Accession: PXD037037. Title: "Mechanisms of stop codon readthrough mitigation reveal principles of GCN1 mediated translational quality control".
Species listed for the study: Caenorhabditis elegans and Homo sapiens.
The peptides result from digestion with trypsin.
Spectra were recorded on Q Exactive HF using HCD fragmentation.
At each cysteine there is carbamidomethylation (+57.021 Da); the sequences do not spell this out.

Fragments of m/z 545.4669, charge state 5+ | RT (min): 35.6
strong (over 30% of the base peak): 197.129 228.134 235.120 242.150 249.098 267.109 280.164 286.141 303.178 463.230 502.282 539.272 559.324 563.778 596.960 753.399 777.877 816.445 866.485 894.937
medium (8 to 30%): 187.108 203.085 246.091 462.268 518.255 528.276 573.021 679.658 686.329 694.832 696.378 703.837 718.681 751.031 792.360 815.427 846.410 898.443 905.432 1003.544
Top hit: GVAMNPVEHPHGGGN[+0.9840]HQHIGHPSTVR
Confidence: 65%
Lower-ranked matches: GVAMNPVEHPHGGGNHQ[+0.9840]HIGHPSTVR (confidence 20%)
Source protein: Large ribosomal subunit protein uL2 (rpl-8, Q9XVF7)
Measured neutral mass: 2722.298 Da
Peak assignments, assuming the first: y7+ 753.399, y5+ 559.324, b3+ 228.134, y17++ 894.937, y15++ 777.877, y5++ 280.164, internal-HP 235.120, internal-EH 267.109, internal-PST 286.141, internal-PVEH 463.230, y8+ 866.485, y17+++ 596.960, internal-EH-H2O 249.098, internal-PV 197.129, y16++ 846.410, y21+++ 751.031, internal-AM 203.085, internal-MN 246.091, y4+ 462.268, y9+ 1003.544, y6+ 696.378, y20+++ 718.681